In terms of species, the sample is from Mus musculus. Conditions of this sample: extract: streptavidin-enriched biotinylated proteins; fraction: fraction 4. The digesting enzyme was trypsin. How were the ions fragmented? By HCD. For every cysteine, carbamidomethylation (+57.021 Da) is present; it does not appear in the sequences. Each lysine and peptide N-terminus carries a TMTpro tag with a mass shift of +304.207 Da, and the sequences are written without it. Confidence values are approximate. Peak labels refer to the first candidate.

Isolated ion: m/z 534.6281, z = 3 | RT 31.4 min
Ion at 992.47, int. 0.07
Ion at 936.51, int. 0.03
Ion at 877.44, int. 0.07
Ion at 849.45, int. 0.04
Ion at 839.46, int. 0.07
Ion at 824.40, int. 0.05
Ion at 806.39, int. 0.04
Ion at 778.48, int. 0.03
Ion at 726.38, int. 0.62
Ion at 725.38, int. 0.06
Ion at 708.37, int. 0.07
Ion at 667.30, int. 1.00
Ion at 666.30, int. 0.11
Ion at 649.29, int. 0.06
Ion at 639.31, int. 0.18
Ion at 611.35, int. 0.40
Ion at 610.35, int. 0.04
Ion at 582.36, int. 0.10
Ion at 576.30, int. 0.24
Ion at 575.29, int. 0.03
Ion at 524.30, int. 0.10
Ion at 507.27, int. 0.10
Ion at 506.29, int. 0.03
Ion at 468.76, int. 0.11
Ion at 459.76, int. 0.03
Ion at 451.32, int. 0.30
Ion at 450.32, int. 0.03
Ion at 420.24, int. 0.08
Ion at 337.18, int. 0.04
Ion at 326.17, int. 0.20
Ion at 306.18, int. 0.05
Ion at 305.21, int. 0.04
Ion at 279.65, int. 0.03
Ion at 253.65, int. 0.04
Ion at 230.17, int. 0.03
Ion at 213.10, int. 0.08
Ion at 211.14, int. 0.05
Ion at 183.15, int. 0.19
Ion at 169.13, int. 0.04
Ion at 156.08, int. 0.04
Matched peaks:
305.21	whole tag
451.32	y1
576.30	y8-NH3++
582.36	y2
778.48	y4
806.39	b5-H2O
824.40	b5
Possible sequences:
1. EDSSTPVMK | 90%
Calculated mass: 1600.8628 Da | Precursor mass error: -0.2 ppm | Explained intensity: 16% | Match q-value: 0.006 | Protein: DIS3-like exonuclease 2 (Dis3l2, Q8CI75) | Species: Mus musculus | Observed mass: 1600.862 Da